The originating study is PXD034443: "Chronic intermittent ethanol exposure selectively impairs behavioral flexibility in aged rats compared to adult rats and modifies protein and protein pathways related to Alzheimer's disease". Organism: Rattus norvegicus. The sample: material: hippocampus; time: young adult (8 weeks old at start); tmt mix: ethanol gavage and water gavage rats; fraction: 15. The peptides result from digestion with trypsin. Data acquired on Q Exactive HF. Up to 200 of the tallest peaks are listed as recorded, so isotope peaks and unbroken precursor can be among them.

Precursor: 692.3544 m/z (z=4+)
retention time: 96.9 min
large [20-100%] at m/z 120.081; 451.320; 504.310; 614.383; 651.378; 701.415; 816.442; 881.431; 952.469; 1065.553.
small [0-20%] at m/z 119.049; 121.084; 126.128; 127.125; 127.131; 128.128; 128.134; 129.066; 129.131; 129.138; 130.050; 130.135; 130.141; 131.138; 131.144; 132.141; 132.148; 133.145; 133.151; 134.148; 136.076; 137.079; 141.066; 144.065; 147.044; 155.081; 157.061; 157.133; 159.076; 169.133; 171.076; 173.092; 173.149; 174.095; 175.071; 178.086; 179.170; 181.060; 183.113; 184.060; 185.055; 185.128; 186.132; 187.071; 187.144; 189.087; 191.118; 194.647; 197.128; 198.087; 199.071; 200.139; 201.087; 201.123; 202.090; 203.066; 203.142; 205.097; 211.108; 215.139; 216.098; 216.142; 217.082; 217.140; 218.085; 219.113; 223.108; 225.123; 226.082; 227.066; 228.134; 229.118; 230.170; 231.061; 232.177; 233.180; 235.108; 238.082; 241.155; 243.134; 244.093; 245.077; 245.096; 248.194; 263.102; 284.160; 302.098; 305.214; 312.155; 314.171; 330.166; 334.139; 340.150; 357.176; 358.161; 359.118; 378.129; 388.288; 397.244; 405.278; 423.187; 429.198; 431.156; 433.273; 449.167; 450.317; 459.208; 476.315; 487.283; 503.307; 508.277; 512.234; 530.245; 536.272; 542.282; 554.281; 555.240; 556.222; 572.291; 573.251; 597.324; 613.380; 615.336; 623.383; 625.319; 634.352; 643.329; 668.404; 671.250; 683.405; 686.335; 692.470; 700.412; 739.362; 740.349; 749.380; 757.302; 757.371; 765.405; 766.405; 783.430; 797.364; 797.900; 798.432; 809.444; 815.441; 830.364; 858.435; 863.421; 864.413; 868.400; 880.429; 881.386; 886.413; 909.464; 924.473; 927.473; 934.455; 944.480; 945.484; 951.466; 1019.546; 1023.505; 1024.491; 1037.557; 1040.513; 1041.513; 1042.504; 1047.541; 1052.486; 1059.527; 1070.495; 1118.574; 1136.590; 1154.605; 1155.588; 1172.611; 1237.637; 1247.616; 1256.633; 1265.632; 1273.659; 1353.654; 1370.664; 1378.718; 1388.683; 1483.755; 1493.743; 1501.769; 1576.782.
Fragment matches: 451.32 is y1+ +K[+304.2071], 614.38 is y2+ +Y, 701.42 is y3+ +S, 816.44 is y4+ +D, 945.48 is y5+ +E, 1059.53 is y6+ +N, 1172.61 is y7+ +L, 1273.66 is y8+ +T, 1388.68 is y9+ +D, 1501.77 is y10+ +L, 433.27 is b1+ +[+304.2071]-Q, 504.31 is b2+ +A, 651.38 is b3+ +F, 766.41 is b4+ +D, 881.43 is b5+ +D, 952.47 is b6+ +A, 1065.55 is b7+ +I, 1136.59 is b8+ +A, 1265.63 is b9+ +E, 1378.72 is b10+ +L, 1493.74 is b11+ +D, 683.41 is y3-H2O+, 798.43 is y4-H2O+, 927.47 is y5-H2O+, 1042.50 is y6-NH3+, 1154.61 is y7-H2O+, 1155.59 is y7-NH3+, 1256.63 is y8-NH3+, 1370.66 is y9-H2O+, 686.34 is y9-NH3++, 1483.76 is y10-H2O+, 487.28 is b2-NH3+, 634.35 is b3-NH3+, 749.38 is b4-NH3+, 863.42 is b5-H2O+, 864.41 is b5-NH3+, 934.46 is b6-H2O+, 1047.54 is b7-H2O+, 1118.57 is b8-H2O+, 1247.62 is b9-H2O+, 1576.78 is b12-H2O+, 405.28 is a1+, 476.32 is a2+, 623.38 is a3+, 924.47 is a6+, 1037.56 is a7+, 1237.64 is a9+, 157.13 is internal AI-CO, 159.08 is internal DA-CO, 173.09 is internal AE-CO, 175.07 is internal DS-CO, 185.06 is internal DS-H2O, 185.13 is internal AI, 187.07 is internal DA, 187.14 is internal TL-CO, 189.09 is internal DT-CO, 191.12 is internal AF-CO, 197.13 is internal TL-H2O, 199.07 is internal DT-H2O, 200.14 is internal LN-CO, 201.09 is internal AE, 201.12 is internal LD-CO, 203.07 is internal DS, 215.14 is internal TL, 216.10 is internal NE-CO, 217.08 is internal DT, 219.11 is internal AF, 225.12 is internal EL-H2O, 226.08 is internal NE-H2O, 227.07 is internal ED-H2O, 228.13 is internal LN, 229.12 is internal LD, 231.06 is internal DD, 235.11 is internal FD-CO, 243.13 is internal EL, 244.09 is internal NE, 245.08 is internal ED, 263.10 is internal FD, 302.10 is internal DDA, 312.16 is internal LDT-H2O, 314.17 is internal IAE, 330.17 is internal LDT, 334.14 is internal AFD, 340.15 is internal ELD-H2O, 357.18 is internal LNE, 358.16 is internal ELD, 359.12 is internal NED, 378.13 is internal FDD, 429.20 is internal AELD, 449.17 is internal AFDD, 459.21 is internal ELDT, 120.08 is Imm-F, 136.08 is Imm-Y, 305.21 is tag ion, 126.13 is tag reporter, 127.13 is tag reporter, 127.13 is tag reporter, 128.13 is tag reporter, 128.13 is tag reporter, 129.13 is tag reporter, 129.14 is tag reporter, 130.14 is tag reporter, 130.14 is tag reporter, 131.14 is tag reporter, 131.14 is tag reporter, 132.14 is tag reporter, 132.15 is tag reporter, 133.15 is tag reporter, 133.15 is tag reporter, 134.15 is tag reporter, 121.08 is Imm-F 13C, 137.08 is Imm-Y 13C, 174.10 is internal AE-CO 13C, 186.13 is internal AI 13C, 202.09 is internal AE 13C, 216.14 is internal TL 13C, 218.09 is internal DT 13C, 245.10 is internal NE 13C
Likeliest peptide: [+304.2071]-QAFDDAIAELDTLNEDSYK[+304.2071]
How sure: near certain
Elemental formula: C109[13C]14H190N24[15N]4O43
Precursor mass error: -0.3 ppm
From protein: 14-3-3 protein eta (Ywhah, P68511)
Residues: 199-217
Protein's organism: Rattus norvegicus